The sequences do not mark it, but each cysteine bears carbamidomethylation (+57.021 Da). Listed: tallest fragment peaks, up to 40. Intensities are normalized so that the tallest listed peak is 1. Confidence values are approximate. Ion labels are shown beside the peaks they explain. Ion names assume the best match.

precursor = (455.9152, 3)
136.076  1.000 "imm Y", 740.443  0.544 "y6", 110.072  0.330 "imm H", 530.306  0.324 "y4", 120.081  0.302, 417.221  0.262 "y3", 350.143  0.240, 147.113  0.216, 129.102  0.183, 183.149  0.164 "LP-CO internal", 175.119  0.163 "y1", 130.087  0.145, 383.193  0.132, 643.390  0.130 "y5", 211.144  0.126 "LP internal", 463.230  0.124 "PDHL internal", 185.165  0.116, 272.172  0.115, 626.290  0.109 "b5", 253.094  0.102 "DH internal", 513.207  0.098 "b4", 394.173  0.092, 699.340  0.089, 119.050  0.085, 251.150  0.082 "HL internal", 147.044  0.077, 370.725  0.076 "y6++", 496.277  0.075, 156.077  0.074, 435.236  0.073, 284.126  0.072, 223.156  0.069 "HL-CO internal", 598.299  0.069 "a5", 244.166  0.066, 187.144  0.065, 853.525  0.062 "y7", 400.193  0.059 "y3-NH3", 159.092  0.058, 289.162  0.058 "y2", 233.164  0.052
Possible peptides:
1. YPDHLPLLQNR (confident, 99%)
Mods: none
Monoisotopic mass: 1364.7201 Da
Mass error: +2.7 ppm
Backbone bonds with an ion: 7 of 10
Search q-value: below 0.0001
From protein: Tripeptidyl-peptidase 2 (tpp-2, Q09541)
Observed mass: 1364.724 Da
Residues the ladder does not order: Y1-H4

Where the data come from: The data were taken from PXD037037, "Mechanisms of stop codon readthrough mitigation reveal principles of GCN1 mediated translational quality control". Organisms in this study: Caenorhabditis elegans and Homo sapiens. Cleavage enzyme: trypsin. The measurements used Q Exactive HF as the mass spectrometer and HCD for fragmentation.